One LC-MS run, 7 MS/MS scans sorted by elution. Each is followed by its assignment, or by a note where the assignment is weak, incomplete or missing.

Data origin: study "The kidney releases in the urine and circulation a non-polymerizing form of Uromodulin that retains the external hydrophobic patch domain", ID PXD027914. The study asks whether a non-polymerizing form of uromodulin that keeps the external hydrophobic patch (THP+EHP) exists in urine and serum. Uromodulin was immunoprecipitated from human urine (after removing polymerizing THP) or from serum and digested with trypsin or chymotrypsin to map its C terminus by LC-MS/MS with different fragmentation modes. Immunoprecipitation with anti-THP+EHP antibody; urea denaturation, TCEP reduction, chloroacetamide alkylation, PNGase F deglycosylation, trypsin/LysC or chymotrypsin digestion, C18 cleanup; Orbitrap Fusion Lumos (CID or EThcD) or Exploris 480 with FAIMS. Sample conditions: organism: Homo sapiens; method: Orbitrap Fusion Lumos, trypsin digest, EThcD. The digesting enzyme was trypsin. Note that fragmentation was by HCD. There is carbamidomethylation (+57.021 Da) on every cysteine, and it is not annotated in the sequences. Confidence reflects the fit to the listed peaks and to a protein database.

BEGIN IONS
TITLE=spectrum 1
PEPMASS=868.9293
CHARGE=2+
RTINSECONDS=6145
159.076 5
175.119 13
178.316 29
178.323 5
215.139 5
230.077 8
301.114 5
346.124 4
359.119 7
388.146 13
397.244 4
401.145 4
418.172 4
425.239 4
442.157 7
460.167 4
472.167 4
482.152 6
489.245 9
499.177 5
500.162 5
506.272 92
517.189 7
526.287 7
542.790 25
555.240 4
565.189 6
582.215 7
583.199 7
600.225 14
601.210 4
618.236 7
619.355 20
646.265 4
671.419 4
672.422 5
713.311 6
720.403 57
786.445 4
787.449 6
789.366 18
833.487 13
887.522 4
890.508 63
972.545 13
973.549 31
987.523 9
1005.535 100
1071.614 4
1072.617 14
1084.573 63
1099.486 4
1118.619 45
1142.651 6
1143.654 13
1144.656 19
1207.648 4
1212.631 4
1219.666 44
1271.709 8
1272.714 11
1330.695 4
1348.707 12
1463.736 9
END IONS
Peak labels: 175.119 y1 | 506.272 y4 | 619.355 y5 | 720.403 y6 | 833.487 y7 | 890.508 y8 | 1005.535 y9 | 1118.619 y10 | 1219.666 y11 | 1348.707 y12 | 1463.736 y13 | 159.076 b2 | 388.146 b4 | 517.189 b5 | 618.236 b6 | 489.245 y4-17 | 987.523 y9-18 | 1330.695 y12-18 | 499.177 b5-18 | 500.162 b5-17 | 600.225 b6-18 | 601.210 b6-17 | 713.311 b7-18 | 1099.486 b11-18 | 215.139 int. TI | 230.077 int. ND | 301.114 int. AND | 346.124 int. DET | 359.119 int. NDE | 460.167 int. NDET
ID: SANDETIDGITLPAYR isolated at M+1 (confidence 0.50); or SANDETLDGITLPAYR isolated at M+1 (confidence 0.50)
The sequence fits with Ile and with Leu.

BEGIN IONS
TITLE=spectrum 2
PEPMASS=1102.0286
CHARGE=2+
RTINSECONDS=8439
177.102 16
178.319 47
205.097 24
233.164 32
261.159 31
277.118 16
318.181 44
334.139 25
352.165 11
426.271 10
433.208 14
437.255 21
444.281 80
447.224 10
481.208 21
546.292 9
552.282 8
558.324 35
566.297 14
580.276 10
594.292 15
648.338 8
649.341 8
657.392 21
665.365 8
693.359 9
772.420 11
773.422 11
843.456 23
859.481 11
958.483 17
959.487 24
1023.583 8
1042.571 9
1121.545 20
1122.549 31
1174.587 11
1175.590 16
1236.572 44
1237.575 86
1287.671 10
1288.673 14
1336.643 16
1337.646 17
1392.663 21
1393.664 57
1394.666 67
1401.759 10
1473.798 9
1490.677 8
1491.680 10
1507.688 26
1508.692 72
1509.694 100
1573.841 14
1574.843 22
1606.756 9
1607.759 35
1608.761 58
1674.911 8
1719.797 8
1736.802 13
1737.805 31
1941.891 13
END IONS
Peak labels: 444.281 y4 | 558.324 y5 | 657.392 y6 | 772.420 y7 | 843.456 y8 | 958.483 y9 | 1121.545 y10 | 1236.572 y11 | 1392.663 y13 | 1507.688 y14 | 1606.756 y15 | 261.159 b2 | 318.181 b3 | 594.292 b5 | 693.359 b6 | 426.271 y4-18 | 233.164 a2 | 566.297 a5 | 665.365 a6 | 334.139 int. GFE | 352.165 int. FGF | 433.208 int. GFEV | 481.208 int. FGFE | 773.422 y7 M+1 | 959.487 y9 M+1 | 1122.549 y10 M+1 | 1237.575 y11 M+1 | 1393.664 y13 M+1 | 1394.666 y13 M+2 | 1508.692 y14 M+1 | 1509.694 y14 M+2 | 1607.759 y15 M+1 | 1608.761 y15 M+2
ID: LFGFEVDGVDYDADVNPTVK isolated at M+3 (confidence 0.99)
Modifications: none | Order taken from the database: L1-F2, F4-E5, G8-V9, P17-K20

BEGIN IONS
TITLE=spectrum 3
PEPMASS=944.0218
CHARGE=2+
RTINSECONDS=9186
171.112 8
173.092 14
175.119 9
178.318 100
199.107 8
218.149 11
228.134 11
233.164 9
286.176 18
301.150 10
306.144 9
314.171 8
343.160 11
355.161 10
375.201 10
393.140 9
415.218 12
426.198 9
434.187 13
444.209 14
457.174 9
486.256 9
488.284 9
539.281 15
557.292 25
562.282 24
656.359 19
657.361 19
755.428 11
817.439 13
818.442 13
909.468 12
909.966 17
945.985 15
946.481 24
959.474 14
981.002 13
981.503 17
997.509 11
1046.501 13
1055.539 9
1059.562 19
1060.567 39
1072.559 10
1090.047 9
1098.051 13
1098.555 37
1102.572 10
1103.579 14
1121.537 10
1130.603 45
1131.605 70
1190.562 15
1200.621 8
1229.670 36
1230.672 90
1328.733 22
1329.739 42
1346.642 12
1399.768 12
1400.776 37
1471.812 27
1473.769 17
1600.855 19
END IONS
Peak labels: 434.187 y4 | 562.282 y5 | 817.439 y8 | 946.481 y9 | 1059.562 y10 | 1130.603 y11 | 1229.670 y12 | 1328.733 y13 | 1399.768 y14 | 173.092 b2 | 286.176 b3 | 415.218 b4 | 486.256 b5 | 557.292 b6 | 656.359 b7 | 755.428 b8 | 657.361 y6-18 | 539.281 b6-18 | 301.150 int. KGD | 314.171 int. AIE | 818.442 y8 M+1 | 1060.567 y10 M+1 | 1131.605 y11 M+1 | 1230.672 y12 M+1 | 1329.739 y13 M+1 | 1400.776 y14 M+1
ID: TAIEAAVVALEAAIKGDDK isolated at M+2 (confidence 0.99)
Modifications: none | Order taken from the database: T1-A2, A12-I14, G16-K19

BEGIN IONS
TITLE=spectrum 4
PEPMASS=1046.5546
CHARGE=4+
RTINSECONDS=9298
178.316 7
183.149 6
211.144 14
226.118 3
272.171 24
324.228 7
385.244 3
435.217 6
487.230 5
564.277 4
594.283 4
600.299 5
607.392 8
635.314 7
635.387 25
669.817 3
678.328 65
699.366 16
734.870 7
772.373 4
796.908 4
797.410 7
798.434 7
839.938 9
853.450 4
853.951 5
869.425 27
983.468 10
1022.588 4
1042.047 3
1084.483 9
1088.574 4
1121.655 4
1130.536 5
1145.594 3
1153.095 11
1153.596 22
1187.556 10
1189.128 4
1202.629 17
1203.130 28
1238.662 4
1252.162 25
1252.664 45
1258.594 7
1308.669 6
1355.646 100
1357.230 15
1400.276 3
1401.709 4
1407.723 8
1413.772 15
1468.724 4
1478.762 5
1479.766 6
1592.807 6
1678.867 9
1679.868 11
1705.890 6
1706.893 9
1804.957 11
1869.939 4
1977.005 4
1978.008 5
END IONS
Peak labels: 272.171 y2 | 564.277 y4 | 635.314 y5 | 772.373 y6 | 869.425 y7 | 435.217 y7^2+ | 983.468 y8 | 1130.536 y9 | 1187.556 y10 | 594.283 y10^2+ | 1258.594 y11 | 1355.646 y12 | 678.328 y12^2+ | 1468.724 y13 | 734.870 y13^2+ | 1678.867 y15 | 839.938 y15^2+ | 1189.128 y22^2+ | 1238.662 y23^2+ | 385.244 b4 | 635.387 b6 | 1145.594 b10 | 1308.669 b11 | 1407.723 b12 | 1478.762 b13 | 1592.807 b14 | 796.908 b14^2+ | 1705.890 b15 | 853.450 b15^2+ | 1804.957 b16 | 1977.005 b18 | 1088.574 b20^2+ | 1153.095 b21^2+ | 1202.629 b22^2+ | 1252.162 b23^2+ | 1357.230 b25^2+ | 1413.772 b26^2+ | 669.817 y12-17^2+ | 607.392 a6 | 183.149 int. PL-28 | 211.144 int. PL | 226.118 int. PAG | 324.228 int. PLI | 487.230 int. PAGFN | 797.410 b14^2+ M+1 | 853.951 b15^2+ M+1 | 1153.596 b21^2+ M+1 | 1203.130 b22^2+ M+1 | 1252.664 b23^2+ M+1 | 1479.766 b13 M+1 | 1679.868 y15 M+1 | 1706.893 b15 M+1 | 1978.008 b18 M+1
ID: IGITLHPYYSYVANIVGDKAEVVPLIPAGFNPHAYEPR isolated at M+2 (confidence 0.99)
Modifications: none | Order taken from the database: I1-T4, L5-H6, P7-S10, G17-D18, K19-A20, P24-L25, Y35-E36, P37-R38

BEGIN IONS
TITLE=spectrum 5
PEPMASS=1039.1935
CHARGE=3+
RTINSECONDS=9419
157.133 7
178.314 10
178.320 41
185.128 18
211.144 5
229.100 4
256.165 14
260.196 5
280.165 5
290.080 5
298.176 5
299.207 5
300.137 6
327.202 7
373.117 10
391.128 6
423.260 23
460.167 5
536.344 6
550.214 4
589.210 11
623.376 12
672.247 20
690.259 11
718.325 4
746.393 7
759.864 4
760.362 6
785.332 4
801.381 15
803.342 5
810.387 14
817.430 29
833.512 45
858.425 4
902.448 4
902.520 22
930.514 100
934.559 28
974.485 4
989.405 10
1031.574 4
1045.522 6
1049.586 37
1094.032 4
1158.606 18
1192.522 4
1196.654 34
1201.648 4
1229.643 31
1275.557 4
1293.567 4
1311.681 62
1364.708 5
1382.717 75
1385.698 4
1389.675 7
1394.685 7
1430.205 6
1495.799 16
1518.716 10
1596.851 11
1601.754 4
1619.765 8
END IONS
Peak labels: 260.196 y2 | 423.260 y3 | 536.344 y4 | 623.376 y5 | 833.512 y7 | 934.559 y8 | 1049.586 y9 | 1196.654 y10 | 1311.681 y11 | 1382.717 y12 | 1495.799 y13 | 1596.851 y14 | 1394.685 y24^2+ | 1430.205 y25^2+ | 185.128 b2 | 256.165 b3 | 327.202 b4 | 817.430 b8 | 930.514 b9 | 1158.606 b11 | 1229.643 b12 | 1389.675 b13 | 1518.716 b14 | 759.864 b14^2+ | 1619.765 b15 | 810.387 b15^2+ | 902.448 b17^2+ | 1031.574 y9-18 | 1364.708 y12-18 | 1601.754 b15-18 | 801.381 b15-18^2+ | 157.133 a2 | 299.207 a4 | 902.520 a9 | 1201.648 a12 | 211.144 int. IP | 229.100 int. PM | 280.165 int. PLS-18 | 290.080 int. CE | 298.176 int. PLS | 300.137 int. PMA | 373.117 int. CET-18 | 391.128 int. CET | 460.167 int. PMAC | 589.210 int. PMACE | 690.259 int. PMACET | 760.362 b14^2+ M+1
ID: LAAAGYNRIPMACETLADFDTPLSIYLK isolated at M+1 (confidence 0.99)
Modifications: only the fixed ones | Order taken from the database: L1-A2, G5-R8, P10-M11, P22-L23, L27-K28

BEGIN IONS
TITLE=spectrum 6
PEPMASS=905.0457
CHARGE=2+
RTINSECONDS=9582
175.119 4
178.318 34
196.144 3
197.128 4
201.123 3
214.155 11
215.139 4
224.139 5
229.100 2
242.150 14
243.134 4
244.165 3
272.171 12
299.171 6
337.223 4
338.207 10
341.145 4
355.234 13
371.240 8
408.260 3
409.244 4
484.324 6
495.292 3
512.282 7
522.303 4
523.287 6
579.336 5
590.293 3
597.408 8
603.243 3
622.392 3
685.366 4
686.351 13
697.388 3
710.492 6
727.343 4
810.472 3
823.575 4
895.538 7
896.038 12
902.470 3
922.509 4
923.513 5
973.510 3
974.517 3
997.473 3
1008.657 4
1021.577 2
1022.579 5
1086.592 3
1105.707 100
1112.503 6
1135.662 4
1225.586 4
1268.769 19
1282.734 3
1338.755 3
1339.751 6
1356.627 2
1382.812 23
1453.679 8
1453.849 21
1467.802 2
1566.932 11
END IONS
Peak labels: 175.119 y1 | 272.171 y2 | 371.240 y3 | 484.324 y4 | 597.408 y5 | 710.492 y6 | 823.575 y7 | 1008.657 y9 | 1105.707 y10 | 1268.769 y11 | 1382.812 y12 | 1453.849 y13 | 1566.932 y14 | 242.150 b2 | 355.234 b3 | 224.139 b2-18 | 337.223 b3-18 | 338.207 b3-17 | 408.260 b4-18 | 409.244 b4-17 | 522.303 b5-18 | 523.287 b5-17 | 685.366 b6-18 | 686.351 b6-17 | 214.155 a2 | 895.538 p-18^2+ | 197.128 int. VP | 299.171 int. LAN | 622.392 int. PNALLI | 896.038 p-18^2+ M+1
ID: QLLANYPNALLILVPR isolated at M+1 (confidence 0.99)
Modifications: none | Order taken from the database: Q1-L2, N8-A9

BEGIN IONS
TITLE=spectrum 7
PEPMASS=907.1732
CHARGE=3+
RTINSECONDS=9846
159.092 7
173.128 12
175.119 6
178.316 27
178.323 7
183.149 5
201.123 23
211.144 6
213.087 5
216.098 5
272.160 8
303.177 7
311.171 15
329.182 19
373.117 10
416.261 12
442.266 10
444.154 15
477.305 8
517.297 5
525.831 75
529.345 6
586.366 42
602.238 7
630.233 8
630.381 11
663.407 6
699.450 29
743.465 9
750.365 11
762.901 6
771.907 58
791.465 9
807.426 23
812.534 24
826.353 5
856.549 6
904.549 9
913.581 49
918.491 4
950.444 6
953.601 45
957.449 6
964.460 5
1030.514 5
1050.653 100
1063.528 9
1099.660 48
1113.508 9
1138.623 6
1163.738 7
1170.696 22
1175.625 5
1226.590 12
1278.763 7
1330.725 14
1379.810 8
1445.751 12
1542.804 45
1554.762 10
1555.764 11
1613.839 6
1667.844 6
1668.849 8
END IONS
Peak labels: 517.297 y4 | 630.381 y5 | 743.465 y6 | 856.549 y7 | 953.601 y8 | 477.305 y8^2+ | 1050.653 y9 | 525.831 y9^2+ | 1163.738 y10 | 1278.763 y11 | 1379.810 y12 | 1138.623 y19^2+ | 201.123 b2 | 329.182 b3 | 442.266 b4 | 918.491 b8 | 1175.625 b10 | 1554.762 b13 | 1667.844 b14 | 311.171 b3-18 | 173.128 a2 | 663.407 int. PPLLLE | 1555.764 b13 M+1 | 1668.849 b14 M+1
ID: LSQLYVDVKEYTDLPPLLLEQIK isolated at M+2 (confidence 0.99)
Modifications: none | Order taken from the database: L1-S2, Y5-V8, K9-E10, E20-K23